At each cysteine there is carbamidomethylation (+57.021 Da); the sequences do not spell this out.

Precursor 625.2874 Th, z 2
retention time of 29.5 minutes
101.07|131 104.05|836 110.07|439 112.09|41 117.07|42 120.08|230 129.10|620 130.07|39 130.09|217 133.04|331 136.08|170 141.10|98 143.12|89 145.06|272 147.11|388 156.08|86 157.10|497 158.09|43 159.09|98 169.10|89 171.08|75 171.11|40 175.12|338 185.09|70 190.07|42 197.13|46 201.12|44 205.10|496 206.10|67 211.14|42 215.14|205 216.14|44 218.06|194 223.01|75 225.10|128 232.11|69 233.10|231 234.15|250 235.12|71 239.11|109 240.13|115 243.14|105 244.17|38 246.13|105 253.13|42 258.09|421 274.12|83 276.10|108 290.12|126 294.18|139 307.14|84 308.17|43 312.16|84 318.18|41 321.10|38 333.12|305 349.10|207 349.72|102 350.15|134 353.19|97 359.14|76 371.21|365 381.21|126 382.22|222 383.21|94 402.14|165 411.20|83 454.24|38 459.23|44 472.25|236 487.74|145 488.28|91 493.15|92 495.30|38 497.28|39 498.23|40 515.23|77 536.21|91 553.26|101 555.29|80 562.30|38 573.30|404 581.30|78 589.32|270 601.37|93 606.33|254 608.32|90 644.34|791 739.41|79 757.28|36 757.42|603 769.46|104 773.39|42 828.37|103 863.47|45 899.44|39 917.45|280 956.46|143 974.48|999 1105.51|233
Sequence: [+43.0058]-TMGCLATTHSK
Confidence: confident, 99%
Modified residues: carbamylation on the N-terminus
Chemical formula: C49H84N16O18S2
Theoretical neutral mass: 1248.5591 Da
Error: +0.9 ppm
Taxon: Homo sapiens
Neutral mass: 1248.560 Da
Order not shown by the fragments: none
Peak identities:
- y1, 147.11
- y2, 234.15
- y3, 371.21
- y4, 472.25
- y5, 573.30
- y6, 644.34
- y7, 757.42
- y8, 917.45
- y8²⁺, 459.23
- y9, 974.48
- y9²⁺, 487.74
- y10, 1105.51
- y10²⁺, 553.26
- b1, 145.06
- b2, 276.10
- b3, 333.12
- b4, 493.15
- y1-H2O, 129.10
- y1-NH3, 130.09
- y2-H2O, 216.14
- y3-H2O, 353.19
- y4-H2O, 454.24
- y5-H2O, 555.29
- y7-H2O, 739.41
- y8-H2O, 899.44
- y9-H2O, 956.46
- b2-H2O, 258.09
- a1, 117.07
- internal GC-CO, 190.07
- internal GC, 218.06
- internal HS, 225.10
- internal TH, 239.11
- internal CL-CO, 246.13
- internal CL, 274.12
- internal MGC, 349.10
- internal ATTH, 411.20
- imm M, 104.05
- imm H, 110.07
- imm C(cam), 133.04

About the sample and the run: organism=Homo sapiens. Sample conditions: material: liver tissue; method: LC-MS/MS, Q Exactive HF. Protease for the digest: trypsin. Fragmented using HCD.